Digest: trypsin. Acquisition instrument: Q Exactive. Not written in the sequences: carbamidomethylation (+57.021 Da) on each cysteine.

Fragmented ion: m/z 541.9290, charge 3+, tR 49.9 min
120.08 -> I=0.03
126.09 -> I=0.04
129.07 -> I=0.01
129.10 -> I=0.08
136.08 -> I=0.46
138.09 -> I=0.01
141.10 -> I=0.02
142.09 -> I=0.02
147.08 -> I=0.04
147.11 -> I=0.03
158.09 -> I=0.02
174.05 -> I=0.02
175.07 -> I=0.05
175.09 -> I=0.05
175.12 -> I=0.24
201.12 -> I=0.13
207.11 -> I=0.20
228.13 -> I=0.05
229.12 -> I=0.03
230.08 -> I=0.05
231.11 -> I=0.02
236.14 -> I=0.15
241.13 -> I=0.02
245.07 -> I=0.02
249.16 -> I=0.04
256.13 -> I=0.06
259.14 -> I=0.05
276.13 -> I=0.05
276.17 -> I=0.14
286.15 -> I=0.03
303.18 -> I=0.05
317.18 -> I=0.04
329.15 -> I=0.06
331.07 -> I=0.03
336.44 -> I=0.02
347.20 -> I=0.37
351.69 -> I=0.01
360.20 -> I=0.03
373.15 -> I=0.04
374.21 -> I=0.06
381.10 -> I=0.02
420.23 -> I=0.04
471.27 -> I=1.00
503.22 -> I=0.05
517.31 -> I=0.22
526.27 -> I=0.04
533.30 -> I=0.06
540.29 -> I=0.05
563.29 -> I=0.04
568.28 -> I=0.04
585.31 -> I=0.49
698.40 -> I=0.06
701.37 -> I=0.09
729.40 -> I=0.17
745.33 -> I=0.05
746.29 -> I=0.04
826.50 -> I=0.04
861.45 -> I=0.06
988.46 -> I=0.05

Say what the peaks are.
175.12 = y1 +R; 303.18 = y2 +Q; 374.21 = y3 +A; 471.27 = y4 +P; 236.14 = y4 2+; 585.31 = y5 +N; 698.40 = y6 +L; 158.09 = y1-NH3; 568.28 = y5-NH3; 207.11 = a2; 228.13 = internal LN; 230.08 = internal ND; 245.07 = internal DE; 136.08 = immonium Y

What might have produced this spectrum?
* AYGNDELYLNPAQR 99%

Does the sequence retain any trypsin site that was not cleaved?
It has none.